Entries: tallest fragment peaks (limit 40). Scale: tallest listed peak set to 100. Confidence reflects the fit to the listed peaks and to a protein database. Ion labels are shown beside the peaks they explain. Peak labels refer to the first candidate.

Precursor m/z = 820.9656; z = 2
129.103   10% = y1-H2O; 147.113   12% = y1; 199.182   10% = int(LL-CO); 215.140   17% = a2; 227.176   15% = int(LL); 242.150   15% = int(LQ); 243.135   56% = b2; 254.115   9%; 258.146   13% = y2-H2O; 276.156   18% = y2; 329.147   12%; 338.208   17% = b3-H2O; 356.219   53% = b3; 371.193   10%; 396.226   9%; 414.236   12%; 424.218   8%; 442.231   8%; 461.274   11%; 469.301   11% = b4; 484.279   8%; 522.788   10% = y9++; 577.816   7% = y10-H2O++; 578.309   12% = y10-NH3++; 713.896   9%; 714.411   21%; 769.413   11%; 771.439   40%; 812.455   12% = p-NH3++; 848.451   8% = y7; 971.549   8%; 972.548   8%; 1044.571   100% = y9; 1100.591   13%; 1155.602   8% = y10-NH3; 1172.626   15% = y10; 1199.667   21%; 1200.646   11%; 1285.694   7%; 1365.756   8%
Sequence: ELLLQPVTISRN(+0.98)EK
Match probability: 0.99
Elemental formula: C72H125N19O24
Explained intensity: 63%
Organism: Homo sapiens
Measured neutral mass: 1639.917 Da

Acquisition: The biological material was derived from Homo sapiens. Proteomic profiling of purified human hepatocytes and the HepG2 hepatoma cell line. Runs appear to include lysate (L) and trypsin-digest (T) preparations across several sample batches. Experimental condition: method: Q Exactive, LC-MS/MS. The proteins had been digested by trypsin. The fragmentation method was HCD.